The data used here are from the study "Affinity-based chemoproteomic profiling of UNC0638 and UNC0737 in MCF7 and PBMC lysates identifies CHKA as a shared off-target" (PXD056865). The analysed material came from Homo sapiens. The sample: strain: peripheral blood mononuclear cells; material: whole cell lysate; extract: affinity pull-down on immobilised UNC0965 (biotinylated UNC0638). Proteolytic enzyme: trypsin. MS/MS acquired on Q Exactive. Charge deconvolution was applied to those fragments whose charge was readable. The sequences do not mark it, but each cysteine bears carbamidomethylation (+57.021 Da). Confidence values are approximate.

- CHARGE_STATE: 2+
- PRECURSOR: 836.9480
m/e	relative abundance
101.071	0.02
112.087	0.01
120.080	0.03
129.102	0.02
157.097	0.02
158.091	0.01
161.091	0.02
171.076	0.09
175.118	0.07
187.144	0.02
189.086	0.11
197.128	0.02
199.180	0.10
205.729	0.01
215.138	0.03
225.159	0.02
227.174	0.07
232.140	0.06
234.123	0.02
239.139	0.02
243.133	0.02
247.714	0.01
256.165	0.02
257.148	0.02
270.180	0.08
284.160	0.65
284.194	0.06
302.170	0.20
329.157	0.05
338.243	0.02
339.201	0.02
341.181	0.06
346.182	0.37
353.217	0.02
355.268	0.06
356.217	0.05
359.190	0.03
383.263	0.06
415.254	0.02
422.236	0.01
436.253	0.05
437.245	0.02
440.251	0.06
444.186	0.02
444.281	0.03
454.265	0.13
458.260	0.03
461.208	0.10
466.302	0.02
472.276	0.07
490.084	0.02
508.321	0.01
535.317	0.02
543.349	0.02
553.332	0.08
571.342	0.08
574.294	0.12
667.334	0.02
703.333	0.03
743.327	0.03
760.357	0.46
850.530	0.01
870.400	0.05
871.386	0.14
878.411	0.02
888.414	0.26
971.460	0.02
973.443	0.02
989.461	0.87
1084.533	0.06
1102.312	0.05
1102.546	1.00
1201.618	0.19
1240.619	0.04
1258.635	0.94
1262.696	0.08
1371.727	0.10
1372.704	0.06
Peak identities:
101.071 immonium Q
112.087 immonium R-NH3
129.102 internal GV-CO
157.097 internal GV
158.091 y1-NH3
161.091 a2
171.076 b2-H2O
175.118 y1
187.144 internal TL-CO
189.086 b2
197.128 internal TL-H2O
199.180 internal LL-CO
215.138 internal TL
227.174 internal LL
232.140 y2
243.133 internal EL
270.180 internal LGV
284.160 b3-H2O
284.194 internal LLG
302.170 b3
329.157 y3-NH3
346.182 y3
383.263 internal LLGV
415.254 b4
444.186 y4-NH3
444.281 a5
454.265 b5-H2O
461.208 y4
472.276 b5
543.349 a6
553.332 b6-H2O
571.342 b6
574.294 y5
703.333 y6
743.327 y7-NH3
760.357 y7
870.400 y8-H2O
871.386 y8-NH3
888.414 y8
971.460 y9-H2O
989.461 y9
1084.533 y10-H2O
1102.546 y10
1201.618 y11
1240.619 y12-H2O
1258.635 y12
1371.727 y13
Possible peptides:
#1 STLLGVLTQGELDNGR, very high, 99%
PTMs: none
Molecular formula: C70H121N21O26
Precursor error: +1.4 ppm
Share of listed intensity explained: 89%
Bonds covered: 14 of 15
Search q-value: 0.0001
Protein match: GTP-binding protein 2 (GTPBP2, Q9BX10)
Protein positions: 186-201
Protein's organism: Homo sapiens
Neutral mass: 1671.881 Da
Stretches of unproven order: S1-T2